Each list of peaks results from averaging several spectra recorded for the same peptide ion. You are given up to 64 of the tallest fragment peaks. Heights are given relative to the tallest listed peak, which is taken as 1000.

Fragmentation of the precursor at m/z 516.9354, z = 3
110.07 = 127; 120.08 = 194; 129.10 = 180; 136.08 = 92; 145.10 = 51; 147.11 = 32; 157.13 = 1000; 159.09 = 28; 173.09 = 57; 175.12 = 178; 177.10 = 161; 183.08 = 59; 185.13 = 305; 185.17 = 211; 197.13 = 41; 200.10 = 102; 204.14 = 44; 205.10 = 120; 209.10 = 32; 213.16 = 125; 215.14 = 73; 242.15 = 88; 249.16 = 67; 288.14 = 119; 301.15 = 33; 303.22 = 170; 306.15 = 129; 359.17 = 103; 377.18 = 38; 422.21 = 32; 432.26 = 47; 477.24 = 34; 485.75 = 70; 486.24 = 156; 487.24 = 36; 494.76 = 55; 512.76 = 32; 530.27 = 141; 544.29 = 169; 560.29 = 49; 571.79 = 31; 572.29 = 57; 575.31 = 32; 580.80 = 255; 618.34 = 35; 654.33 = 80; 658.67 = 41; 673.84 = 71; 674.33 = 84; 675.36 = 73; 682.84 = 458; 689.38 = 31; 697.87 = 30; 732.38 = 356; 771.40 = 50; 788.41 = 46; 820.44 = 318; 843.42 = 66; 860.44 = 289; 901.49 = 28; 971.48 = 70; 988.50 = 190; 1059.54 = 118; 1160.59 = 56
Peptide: ALGFTAQQGGWEKR (confidence 0.99)
Monoisotopic mass: 1547.7845 Da
Matched intensity: 73%
Bonds covered: 12 of 13
Annotated peaks: immonium F at 120.08, internal-TA-CO at 145.10, a2 at 157.13, immonium W at 159.09, internal-TA at 173.09, y1 at 175.12, internal-GF-CO at 177.10, b2 at 185.13, internal-AQ at 200.10, internal-GF at 205.10, b3 at 242.15, internal-GFT-H2O at 288.14, internal-TAQ at 301.15, y2 at 303.22, internal-GFT at 306.15, internal-GFTA at 377.18, y7-NH3++ at 422.21, y3 at 432.26, y8-H2O++ at 485.75, y8-NH3++ at 486.24, y8++ at 494.76, y9++ at 530.27, y10-H2O++ at 571.79, y10-NH3++ at 572.29, y10++ at 580.80, y4 at 618.34, y11++ at 654.33, y12-H2O++ at 673.84, y12-NH3++ at 674.33, y5 at 675.36, y12++ at 682.84, y6 at 732.38, y7-NH3 at 843.42, y7 at 860.44, y8-NH3 at 971.48, y8 at 988.50, y9 at 1059.54, y10 at 1160.59

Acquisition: The sample was obtained from Escherichia coli. The data were collected using HCD fragmentation.